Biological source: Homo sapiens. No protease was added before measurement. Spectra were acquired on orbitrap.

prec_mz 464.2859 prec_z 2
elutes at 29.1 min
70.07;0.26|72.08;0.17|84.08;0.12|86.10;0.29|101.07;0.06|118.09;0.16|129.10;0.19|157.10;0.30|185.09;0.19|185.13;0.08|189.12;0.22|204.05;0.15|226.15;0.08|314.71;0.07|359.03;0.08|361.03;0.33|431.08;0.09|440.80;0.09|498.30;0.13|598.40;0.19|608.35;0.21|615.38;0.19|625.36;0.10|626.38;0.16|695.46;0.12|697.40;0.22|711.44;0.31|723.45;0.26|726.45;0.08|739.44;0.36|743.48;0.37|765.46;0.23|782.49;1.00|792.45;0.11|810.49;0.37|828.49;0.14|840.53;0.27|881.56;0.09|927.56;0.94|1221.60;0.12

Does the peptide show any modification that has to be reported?
Modifications to report: none.

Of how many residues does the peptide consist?
Peptide length = 9 residues.

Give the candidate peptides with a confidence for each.
SPKGKQLAV (firm, 99%)

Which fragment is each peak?
* 70.07 = imm P
* 72.08 = imm V
* 84.08 = imm K-NH3
* 86.10 = imm L/I
* 101.07 = imm Q
* 118.09 = y1
* 157.10 = a2
* 185.09 = b2
* 185.13 = internal-LA
* 189.12 = y2
* 226.15 = internal-PK
* 498.30 = b5
* 608.35 = b6-H2O
* 615.38 = y6
* 726.45 = y7-NH3
* 739.44 = b7
* 743.48 = y7
* 782.49 = a8
* 810.49 = b8
* 840.53 = y8
* 927.56 = precursor